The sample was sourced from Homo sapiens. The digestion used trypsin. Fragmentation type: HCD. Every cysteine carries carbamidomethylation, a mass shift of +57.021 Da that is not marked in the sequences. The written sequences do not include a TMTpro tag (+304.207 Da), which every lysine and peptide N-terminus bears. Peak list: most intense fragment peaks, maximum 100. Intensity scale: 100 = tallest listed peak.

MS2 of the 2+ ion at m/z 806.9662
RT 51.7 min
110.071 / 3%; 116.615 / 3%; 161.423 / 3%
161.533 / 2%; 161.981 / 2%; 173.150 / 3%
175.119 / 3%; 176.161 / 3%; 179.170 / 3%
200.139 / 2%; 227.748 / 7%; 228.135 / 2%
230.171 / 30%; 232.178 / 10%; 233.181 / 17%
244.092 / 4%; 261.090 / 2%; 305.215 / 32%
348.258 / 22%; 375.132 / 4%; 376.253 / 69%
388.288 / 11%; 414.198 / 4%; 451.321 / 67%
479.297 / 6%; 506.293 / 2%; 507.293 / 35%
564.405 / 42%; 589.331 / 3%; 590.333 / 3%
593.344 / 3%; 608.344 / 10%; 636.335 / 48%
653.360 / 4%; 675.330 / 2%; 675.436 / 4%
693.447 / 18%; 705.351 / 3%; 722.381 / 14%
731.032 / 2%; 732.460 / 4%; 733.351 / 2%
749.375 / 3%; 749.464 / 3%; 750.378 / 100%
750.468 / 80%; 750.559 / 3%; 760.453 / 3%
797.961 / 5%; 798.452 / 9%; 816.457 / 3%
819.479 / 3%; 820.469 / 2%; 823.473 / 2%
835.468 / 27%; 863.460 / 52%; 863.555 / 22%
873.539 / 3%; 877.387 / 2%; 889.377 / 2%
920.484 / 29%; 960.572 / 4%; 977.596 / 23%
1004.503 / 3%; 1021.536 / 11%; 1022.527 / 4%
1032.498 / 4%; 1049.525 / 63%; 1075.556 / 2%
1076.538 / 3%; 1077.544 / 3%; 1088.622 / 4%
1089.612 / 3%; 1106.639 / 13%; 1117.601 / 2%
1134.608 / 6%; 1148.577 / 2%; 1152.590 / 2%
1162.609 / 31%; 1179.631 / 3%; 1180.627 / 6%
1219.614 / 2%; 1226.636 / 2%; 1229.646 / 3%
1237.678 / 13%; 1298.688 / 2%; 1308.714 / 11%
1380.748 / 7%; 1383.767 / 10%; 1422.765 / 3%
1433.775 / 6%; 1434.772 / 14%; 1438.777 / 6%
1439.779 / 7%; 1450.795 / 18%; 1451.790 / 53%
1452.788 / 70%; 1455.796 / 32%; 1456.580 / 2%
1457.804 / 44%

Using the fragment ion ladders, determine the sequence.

Precursor neutral mass is 1611.918 Da (m/z 806.9662, charge state 2+).

y ladder, read from the C-terminal end, beginning with water plus a proton (19.018):
y1 451.321: +432.303 = K(+304.21)
y2 564.405: +113.084 = L/I
y3 693.447: +129.042 = E
y4 750.468: +57.021 = G
y5 863.555: +113.087 = L/I
y6 977.596: +114.041 = N
y7 1106.639: +129.043 = E
y8 1237.678: +131.039 = M
Going from the last y ion to the whole peptide (MH+): 375.25 = A with the terminal +304.21

b ladder as read from the N-terminus, with a proton (1.007) as the base:
b1 376.253: +375.246 = A with the terminal +304.21
b2 507.293: +131.040 = M
b3 636.335: +129.042 = E
b4 750.378: +114.043 = N
b5 863.460: +113.082 = L/I
b6 920.484: +57.024 = G
b7 1049.525: +129.041 = E
b8 1162.609: +113.084 = L/I
Delta mass, final b ion to full peptide (MH+ minus water): 432.31 = K(+304.21)

The peptide assignment is AMENIGELK, for which the calculated mass is 1611.915 Da. Caveat: nothing in these steps tells L from I.

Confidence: 0.99
Annotation:
NI-CO internal 200.139
NI internal 228.135
EN internal 244.092
ME internal 261.090
whole tag 305.215
a1 348.258
MEN internal 375.132
b1 376.253
ENIG internal 414.198
y1 451.321
a2 479.297
b2 507.293
y2 564.405
a3 608.344
b3 636.335
y3-H2O 675.436
y3 693.447
a4 722.381
y4-H2O 732.460
b4-NH3 733.351
b4 750.378
y4 750.468
p-H2O(2+) 797.961
p-NH3(2+) 798.452
a5 835.468
b5 863.460
y5 863.555
b6 920.484
y6-NH3 960.572
y6 977.596
a7 1021.536
b7-NH3 1032.498
b7 1049.525
y7-H2O 1088.622
y7-NH3 1089.612
y7 1106.639
b8 1162.609
y8 1237.678